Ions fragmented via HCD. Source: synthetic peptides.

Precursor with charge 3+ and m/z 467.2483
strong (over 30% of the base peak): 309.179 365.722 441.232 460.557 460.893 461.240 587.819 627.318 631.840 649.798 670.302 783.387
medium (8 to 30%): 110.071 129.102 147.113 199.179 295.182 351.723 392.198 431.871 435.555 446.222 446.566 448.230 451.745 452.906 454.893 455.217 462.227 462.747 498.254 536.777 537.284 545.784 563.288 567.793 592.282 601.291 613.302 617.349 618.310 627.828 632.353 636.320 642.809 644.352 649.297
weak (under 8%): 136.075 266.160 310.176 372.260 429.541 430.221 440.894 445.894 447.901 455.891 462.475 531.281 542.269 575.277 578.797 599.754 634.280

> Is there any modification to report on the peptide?
No modifications to list.

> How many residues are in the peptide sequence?
12 residues in total.

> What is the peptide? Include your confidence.
- HKITHIGDTSYK - almost certain

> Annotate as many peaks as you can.
147.113 is y1 | 310.176 is y2 | 498.254 is y4 | 670.302 is y6 | 783.387 is y7 | 392.198 is y7++ | 567.793 is y10++ | 631.840 is y11++ | 266.160 is b2 | 617.349 is b5 | 309.179 is b5++ | 365.722 is b6++ | 451.745 is b8++ | 545.784 is b10++ | 627.318 is b11++ | 129.102 is y1-H2O | 536.777 is b10-H2O++ | 618.310 is b11-H2O++ | 110.071 is imm. H | 136.075 is imm. Y | 537.284 is b10-H2O++ iso1